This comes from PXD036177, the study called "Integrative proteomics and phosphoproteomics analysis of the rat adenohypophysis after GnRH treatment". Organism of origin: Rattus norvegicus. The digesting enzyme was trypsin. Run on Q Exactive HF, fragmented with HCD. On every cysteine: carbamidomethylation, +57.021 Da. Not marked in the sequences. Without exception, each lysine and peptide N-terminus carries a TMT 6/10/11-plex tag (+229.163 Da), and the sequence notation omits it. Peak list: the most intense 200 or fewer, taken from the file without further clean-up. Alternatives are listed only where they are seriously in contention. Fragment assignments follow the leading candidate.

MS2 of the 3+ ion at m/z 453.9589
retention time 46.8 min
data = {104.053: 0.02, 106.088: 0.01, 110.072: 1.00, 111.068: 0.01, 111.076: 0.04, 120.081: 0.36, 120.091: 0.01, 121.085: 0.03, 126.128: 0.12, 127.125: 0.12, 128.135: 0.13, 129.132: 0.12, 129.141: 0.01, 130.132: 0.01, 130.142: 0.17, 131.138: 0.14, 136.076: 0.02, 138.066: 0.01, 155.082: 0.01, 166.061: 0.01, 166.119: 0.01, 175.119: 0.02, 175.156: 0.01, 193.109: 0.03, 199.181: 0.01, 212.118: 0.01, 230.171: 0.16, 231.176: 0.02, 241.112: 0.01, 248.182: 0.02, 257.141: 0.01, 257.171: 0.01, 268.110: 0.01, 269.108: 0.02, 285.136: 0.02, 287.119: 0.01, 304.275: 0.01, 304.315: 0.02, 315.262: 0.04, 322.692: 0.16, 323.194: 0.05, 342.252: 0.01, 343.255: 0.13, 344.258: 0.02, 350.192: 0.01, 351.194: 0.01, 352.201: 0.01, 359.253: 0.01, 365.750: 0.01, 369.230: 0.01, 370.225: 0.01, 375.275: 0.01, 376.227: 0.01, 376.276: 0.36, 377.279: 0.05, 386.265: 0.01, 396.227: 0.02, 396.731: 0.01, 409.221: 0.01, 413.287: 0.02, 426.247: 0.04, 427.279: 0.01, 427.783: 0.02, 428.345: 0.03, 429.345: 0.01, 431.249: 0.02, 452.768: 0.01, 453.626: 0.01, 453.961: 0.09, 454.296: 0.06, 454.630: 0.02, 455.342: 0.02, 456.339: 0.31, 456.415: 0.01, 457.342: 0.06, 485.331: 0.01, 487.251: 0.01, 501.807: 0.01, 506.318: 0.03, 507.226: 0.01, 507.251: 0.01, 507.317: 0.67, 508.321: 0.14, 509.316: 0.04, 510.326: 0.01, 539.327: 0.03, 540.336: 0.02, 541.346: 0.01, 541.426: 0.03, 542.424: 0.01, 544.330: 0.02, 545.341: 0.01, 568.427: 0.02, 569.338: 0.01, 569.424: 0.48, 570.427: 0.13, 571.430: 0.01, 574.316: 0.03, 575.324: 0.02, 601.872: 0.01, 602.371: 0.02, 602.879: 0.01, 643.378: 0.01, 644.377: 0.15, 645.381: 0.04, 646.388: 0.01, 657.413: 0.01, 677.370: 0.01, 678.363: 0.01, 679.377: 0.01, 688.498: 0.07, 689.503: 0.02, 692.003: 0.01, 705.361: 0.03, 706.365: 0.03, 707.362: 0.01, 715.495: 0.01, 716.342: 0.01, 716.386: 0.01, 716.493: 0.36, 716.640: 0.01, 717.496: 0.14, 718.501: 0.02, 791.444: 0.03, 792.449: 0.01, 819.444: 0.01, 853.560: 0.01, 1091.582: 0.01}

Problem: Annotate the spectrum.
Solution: 376.276 -> y1+, 507.317 -> y2+, 644.377 -> y3+, 322.692 -> y3++, 791.444 -> y4+, 396.227 -> y4++, 509.316 -> y6++, 343.255 -> b1+, 456.339 -> b2+, 569.424 -> b3+, 716.493 -> b4+, 853.560 -> b5+, 427.279 -> b5++, 359.253 -> y1-NH3+, 315.262 -> a1+, 428.345 -> a2+, 541.426 -> a3+, 688.498 -> a4+, 453.961 -> precursor+++, 241.112 -> int. HM-CO, 257.141 -> int. FH-CO, 269.108 -> int. HM, 285.136 -> int. FH, 104.053 -> immonium M, 110.072 -> immonium H, 120.081 -> immonium F, 230.171 -> whole tag, 126.128 -> reporter ion, 127.125 -> reporter ion, 128.135 -> reporter ion, 129.132 -> reporter ion, 129.141 -> reporter ion, 130.132 -> reporter ion, 130.142 -> reporter ion, 131.138 -> reporter ion, 111.076 -> immonium H M+1, 121.085 -> immonium F M+1, 231.176 -> whole tag M+1, 323.194 -> y3++ M+1, 344.258 -> b1+ M+1, 377.279 -> y1+ M+1, 396.731 -> y4++ M+1, 429.345 -> a2+ M+1, 454.296 -> precursor+++ M+1, 454.630 -> precursor+++ M+2, 457.342 -> b2+ M+1, 508.321 -> y2+ M+1, 570.427 -> b3+ M+1, 571.430 -> b3+ M+2, 645.381 -> y3+ M+1, 646.388 -> y3+ M+2, 689.503 -> a4+ M+1, 717.496 -> b4+ M+1, 718.501 -> b4+ M+2, 792.449 -> y4+ M+1

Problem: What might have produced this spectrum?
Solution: {"LILFHMK": "99%"}